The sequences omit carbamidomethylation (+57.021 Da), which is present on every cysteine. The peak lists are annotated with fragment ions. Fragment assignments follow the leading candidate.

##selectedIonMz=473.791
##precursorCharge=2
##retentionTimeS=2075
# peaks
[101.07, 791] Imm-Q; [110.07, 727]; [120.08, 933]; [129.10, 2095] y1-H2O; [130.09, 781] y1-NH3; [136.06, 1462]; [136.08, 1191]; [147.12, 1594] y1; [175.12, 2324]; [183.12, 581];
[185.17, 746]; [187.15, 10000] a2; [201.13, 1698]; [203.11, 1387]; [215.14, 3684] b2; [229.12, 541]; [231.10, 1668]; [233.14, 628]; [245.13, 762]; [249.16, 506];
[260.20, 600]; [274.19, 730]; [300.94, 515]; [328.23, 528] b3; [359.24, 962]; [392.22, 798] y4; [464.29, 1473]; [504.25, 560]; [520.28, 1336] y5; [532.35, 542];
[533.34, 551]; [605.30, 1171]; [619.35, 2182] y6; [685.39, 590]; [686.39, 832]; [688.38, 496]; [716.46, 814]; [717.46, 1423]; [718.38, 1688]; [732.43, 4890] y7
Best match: TLLVQSASK, 99%
Mods: none | Monoisotopic mass: 945.5495 Da | Matched intensity: 51% | Bond coverage: 5 of 8 | Neutral mass: 945.567 Da | Peptide ends: one end was not made by the enzyme | Order taken from the database: T1-L2, S6-S8

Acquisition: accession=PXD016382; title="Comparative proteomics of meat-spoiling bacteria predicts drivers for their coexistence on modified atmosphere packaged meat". Conditions of this sample: material: bacterial cells; medium: meat simulation medium; time: exponential growth phase. Proteins were digested with trypsin. These are HCD spectra acquired on Q Exactive HF-X.